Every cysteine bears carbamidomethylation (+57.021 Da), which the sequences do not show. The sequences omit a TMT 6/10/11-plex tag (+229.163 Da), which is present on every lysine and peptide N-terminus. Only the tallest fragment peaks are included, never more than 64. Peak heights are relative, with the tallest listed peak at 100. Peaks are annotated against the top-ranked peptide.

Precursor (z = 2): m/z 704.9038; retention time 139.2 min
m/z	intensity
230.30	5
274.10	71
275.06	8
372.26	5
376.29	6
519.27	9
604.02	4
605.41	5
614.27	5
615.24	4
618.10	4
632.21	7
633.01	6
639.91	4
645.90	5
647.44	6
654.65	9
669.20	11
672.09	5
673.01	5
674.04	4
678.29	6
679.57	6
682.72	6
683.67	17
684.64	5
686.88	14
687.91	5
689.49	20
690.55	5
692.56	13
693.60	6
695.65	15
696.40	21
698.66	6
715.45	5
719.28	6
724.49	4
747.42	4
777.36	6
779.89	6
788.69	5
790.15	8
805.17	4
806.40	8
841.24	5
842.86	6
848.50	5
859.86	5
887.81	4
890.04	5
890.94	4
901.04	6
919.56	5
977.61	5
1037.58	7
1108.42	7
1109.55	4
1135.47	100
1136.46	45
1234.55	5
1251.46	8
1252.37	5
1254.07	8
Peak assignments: 274.10 [y2 +VR] | 777.36 [y7] | 1037.58 [y9 +FL] | 1108.42 [y10 +A] | 372.26 [b2 +AA] | 519.27 [b3 +F] | 632.21 [b4 +L] | 719.28 [b5 +S] | 806.40 [b6 +S] | 919.56 [b7 +L] | 1135.47 [b9 +TD] | 1234.55 [b10 +V] | 614.27 [b4-H2O] | 695.65 [precursor-H2O²⁺] | 1109.55 [y10 iso1] | 1136.46 [b9 iso1]
Proposed peptide: AAFLSSLTDVR, probability 0.99
Modifications: only the fixed ones
Formula: C60[13C]4H106N15[15N]O19
Theoretical neutral mass: 1407.7925 Da
Intensity explained: 49%
Cleavages seen: 9 of 10
From protein: Vacuolar protein sorting-associated protein 51 homolog (Vps51, Q3UVL4)
Residues: 416-426
Neutral mass: 1407.793 Da
Residues whose order the peaks leave open: T8-D9

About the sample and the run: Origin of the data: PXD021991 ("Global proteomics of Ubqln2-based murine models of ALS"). The study covers Homo sapiens and Mus musculus. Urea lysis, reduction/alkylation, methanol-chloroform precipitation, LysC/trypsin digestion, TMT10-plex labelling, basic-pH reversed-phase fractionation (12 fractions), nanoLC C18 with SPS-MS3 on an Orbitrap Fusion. Digestion of the proteins employed trypsin. Fragmentation was done with CID. Fragments were measured at unit resolution, so match them within 0.5 m/z.